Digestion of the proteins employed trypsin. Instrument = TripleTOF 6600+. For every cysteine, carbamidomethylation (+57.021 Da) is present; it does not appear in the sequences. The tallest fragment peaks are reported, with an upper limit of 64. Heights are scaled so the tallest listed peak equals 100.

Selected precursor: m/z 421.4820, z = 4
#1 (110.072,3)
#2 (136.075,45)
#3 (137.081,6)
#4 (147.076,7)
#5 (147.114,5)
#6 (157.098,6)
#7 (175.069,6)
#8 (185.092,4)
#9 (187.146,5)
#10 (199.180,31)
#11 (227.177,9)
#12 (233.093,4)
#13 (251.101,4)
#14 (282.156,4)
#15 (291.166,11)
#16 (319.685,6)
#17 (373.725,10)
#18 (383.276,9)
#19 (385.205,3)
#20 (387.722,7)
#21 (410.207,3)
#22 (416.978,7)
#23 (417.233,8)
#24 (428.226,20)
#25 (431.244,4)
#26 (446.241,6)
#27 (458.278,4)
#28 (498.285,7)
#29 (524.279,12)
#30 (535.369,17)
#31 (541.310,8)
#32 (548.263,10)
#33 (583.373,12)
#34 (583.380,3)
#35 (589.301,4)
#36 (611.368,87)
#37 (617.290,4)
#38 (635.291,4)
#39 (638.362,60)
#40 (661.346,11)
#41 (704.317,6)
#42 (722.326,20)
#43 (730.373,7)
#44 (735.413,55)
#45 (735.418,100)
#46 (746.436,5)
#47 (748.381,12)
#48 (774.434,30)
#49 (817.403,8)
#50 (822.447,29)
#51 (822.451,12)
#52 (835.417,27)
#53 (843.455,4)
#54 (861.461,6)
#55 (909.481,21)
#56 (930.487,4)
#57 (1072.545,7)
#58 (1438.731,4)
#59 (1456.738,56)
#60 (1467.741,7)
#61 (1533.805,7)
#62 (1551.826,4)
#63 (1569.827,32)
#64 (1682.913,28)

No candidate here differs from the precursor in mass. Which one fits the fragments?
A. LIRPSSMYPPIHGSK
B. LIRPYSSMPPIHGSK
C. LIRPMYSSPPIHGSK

C - LIRPMYSSPPIHGSK.

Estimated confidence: firm
Peak annotations:
ion	m/z
y1	147.114
y3	291.166
y4	428.226
y5	541.310
y6	638.362
y6(2+)	319.685
y7	735.413
y8	822.447
y9	909.481
y10	1072.545
y13	1456.738
y14	1569.827
b2	227.177
b3	383.276
b5	611.368
b6	774.434
b6(2+)	387.722
b7	861.461
y3-H2O(2+)	137.081
y5-NH3	524.279
y9-H2O(2+)	446.241
y13-H2O	1438.731
y14-H2O	1551.826
b7-H2O	843.455
b8-H2O	930.487
a2	199.180
a5	583.373
a6	746.436
parent-H2O(4+)	416.978
parent	1682.913
int. SP-CO	157.098
int. SP	185.092
int. YS-H2O	233.093
int. YS	251.101
int. RPM	385.205
int. IRPM	498.285
int. RPMY	548.263
Imm-H	110.072
Imm-Y	136.075